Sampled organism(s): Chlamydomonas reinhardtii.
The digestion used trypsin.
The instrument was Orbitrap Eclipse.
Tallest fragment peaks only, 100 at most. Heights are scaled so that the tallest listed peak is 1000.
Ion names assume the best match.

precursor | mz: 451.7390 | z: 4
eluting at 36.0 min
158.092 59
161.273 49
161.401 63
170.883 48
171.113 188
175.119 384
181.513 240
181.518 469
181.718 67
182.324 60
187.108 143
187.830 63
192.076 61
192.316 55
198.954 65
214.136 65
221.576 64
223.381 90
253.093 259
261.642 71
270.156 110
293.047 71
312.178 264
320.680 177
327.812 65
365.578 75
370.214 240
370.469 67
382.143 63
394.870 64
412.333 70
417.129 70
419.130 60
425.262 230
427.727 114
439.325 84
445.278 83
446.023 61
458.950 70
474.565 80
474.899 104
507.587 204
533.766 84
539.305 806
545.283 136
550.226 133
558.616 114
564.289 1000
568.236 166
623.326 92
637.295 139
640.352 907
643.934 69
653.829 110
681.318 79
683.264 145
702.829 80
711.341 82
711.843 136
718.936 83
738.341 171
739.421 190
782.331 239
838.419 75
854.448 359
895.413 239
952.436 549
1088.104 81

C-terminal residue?
Arginine, R.

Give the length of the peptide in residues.
Residues: 16.

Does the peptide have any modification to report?
No modification to report.

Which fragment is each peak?
158.09 = y1-NH3, 171.11 = b2, 175.12 = y1, 253.09 = int. DH, 261.64 = y4-NH3²⁺, 270.16 = y4²⁺, 312.18 = y2, 320.68 = y5²⁺, 370.21 = y6²⁺, 425.26 = y3, 427.73 = y7²⁺, 474.57 = y12³⁺, 474.90 = y12³⁺ M+1, 507.59 = y13³⁺, 539.31 = y4, 545.28 = y14³⁺, 564.29 = y15³⁺, 623.33 = y5-NH3, 640.35 = y5, 653.83 = y11²⁺, 702.83 = y12-NH3²⁺, 711.34 = y12²⁺, 711.84 = y12²⁺ M+1, 739.42 = y6, 854.45 = y7

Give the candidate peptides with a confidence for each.
LGLVDHDTVDVTNLHR (confidence 99%)